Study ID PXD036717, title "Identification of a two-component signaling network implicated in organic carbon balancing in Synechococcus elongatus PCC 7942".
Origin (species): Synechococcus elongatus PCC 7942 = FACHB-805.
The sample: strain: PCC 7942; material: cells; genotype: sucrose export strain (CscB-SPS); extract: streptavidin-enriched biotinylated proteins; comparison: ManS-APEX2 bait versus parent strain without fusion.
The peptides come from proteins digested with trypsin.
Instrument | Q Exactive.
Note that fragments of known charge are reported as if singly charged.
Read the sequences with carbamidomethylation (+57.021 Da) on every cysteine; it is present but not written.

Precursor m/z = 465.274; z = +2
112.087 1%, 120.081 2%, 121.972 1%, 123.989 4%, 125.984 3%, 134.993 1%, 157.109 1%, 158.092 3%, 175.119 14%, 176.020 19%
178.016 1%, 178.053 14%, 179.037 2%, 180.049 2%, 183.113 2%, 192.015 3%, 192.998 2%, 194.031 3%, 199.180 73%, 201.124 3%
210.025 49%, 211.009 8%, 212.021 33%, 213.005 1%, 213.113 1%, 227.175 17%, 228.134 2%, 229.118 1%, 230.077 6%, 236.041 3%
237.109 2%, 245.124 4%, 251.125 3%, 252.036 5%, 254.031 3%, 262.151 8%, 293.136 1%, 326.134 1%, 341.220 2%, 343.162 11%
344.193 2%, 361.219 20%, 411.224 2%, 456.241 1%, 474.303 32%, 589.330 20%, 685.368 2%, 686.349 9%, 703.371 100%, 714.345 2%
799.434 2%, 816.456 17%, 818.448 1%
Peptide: LLNDIVSR (prob. 99%)
Elemental formula: C40H72N12O13 | Matched intensity: 67% | Cleavages seen: 7 of 7 | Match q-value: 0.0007 | Measured neutral mass: 928.533 Da
Explained peaks:
m/z 112.087: immonium R-NH3
m/z 157.109: y1-H2O
m/z 158.092: y1-NH3
m/z 175.119: y1
m/z 199.180: a2
m/z 201.124: DI-CO internal
m/z 227.175: b2
m/z 228.134: LN internal
m/z 229.118: DI internal
m/z 230.077: ND internal
m/z 245.124: y2-NH3
m/z 262.151: y2
m/z 341.220: b3
m/z 343.162: LND internal
m/z 344.193: y3-NH3
m/z 361.219: y3
m/z 456.241: b4
m/z 474.303: y4
m/z 589.330: y5
m/z 685.368: y6-H2O
m/z 686.349: y6-NH3
m/z 703.371: y6
m/z 799.434: y7-NH3
m/z 816.456: y7